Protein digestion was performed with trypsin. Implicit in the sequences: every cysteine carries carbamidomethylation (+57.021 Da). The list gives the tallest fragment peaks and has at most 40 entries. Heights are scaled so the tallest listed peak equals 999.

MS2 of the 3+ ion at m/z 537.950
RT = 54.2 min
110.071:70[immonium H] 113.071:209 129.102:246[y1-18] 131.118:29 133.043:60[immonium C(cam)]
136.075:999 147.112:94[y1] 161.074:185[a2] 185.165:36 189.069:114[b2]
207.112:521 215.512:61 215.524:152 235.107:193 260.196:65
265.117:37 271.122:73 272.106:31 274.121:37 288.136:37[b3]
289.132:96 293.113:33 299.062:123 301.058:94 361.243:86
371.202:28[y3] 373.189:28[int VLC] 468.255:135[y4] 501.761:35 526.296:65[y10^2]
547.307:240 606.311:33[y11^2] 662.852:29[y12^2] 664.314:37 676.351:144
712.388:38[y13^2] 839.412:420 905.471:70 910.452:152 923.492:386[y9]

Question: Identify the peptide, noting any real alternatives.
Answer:
* GMVLCKPGSITPHSK	99%

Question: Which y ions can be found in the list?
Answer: y1, y3, y4, y9, y10, y11, y12 and y13.

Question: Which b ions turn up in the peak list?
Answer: b2 and b3.